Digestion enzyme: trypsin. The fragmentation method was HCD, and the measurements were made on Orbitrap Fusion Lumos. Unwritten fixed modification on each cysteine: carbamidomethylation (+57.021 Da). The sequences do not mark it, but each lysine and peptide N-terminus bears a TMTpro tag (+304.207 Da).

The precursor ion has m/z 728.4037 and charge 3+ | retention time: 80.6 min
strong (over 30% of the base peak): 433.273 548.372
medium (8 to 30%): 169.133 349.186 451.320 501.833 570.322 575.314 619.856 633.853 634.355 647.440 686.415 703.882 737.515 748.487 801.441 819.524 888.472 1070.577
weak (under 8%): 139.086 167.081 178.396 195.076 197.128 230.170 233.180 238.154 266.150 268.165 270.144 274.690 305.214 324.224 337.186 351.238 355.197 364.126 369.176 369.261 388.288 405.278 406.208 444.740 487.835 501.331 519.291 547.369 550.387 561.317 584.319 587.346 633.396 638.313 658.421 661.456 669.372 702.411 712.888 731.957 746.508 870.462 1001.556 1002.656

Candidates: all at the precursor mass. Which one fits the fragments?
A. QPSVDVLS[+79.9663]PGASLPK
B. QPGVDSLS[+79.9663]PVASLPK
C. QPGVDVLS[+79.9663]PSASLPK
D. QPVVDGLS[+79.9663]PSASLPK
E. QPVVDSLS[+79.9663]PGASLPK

Best fit: B
The matched b and y ions number 7 for A, 12 for B, 10 for C, 7 for D and 7 for E.

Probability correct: 99%
Peak assignments:
548.372,y2
433.273,b1
1070.577,b8-H3PO4
451.320,y1
801.441,b5
570.322,b3-NH3
169.133,int. PV-CO
748.487,y4
686.415,b4
819.524,y5
888.472,b6
274.690,y2 2+
661.456,y3
1001.556,b7
197.128,int. PV
305.214,tag ion
587.346,b3
364.126,int. S[+79.9663]PV
268.165,int. PVA
369.176,int. PGVD
405.278,a1
658.421,a4
355.197,int. PVAS
870.462,b6-H2O